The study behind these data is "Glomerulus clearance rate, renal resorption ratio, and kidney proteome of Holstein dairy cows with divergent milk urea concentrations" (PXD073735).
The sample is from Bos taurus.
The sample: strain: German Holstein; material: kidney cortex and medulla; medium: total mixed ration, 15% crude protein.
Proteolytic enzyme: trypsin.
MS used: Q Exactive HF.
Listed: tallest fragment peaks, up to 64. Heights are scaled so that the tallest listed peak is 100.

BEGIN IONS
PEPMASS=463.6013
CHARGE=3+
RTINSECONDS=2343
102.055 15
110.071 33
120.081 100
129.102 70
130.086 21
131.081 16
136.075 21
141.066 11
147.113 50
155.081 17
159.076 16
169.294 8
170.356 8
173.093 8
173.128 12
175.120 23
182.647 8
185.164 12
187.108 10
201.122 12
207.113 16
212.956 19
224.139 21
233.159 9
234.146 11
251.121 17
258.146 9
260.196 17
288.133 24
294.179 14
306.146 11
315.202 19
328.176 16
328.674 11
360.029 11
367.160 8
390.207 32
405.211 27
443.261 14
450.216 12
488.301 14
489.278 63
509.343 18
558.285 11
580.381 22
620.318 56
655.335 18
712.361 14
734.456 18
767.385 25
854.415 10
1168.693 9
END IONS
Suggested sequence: KGPLIAPGPDGAPAK (confident)
Chemical formula: C63H105N17O18
Calculated monoisotopic mass: 1387.7823 Da
Precursor mass error: -0.2 ppm
Explained intensity: 32%
Source protein: Sodium- and chloride-dependent creatine transporter 1 (SLC6A8, O18875)
Neutral mass: 1387.782 Da
Interpreted peaks:
ion	m/z
y1-H2O	129.102
y1	147.113
y9++	405.211
b6	580.381
y1-NH3	130.086
y3	315.202
b8	734.456
y7	655.335
b5	509.343
y7++	328.176
y5	443.261
y8	712.361
y2-NH3	201.122
y6	558.285
internal PGPD	367.160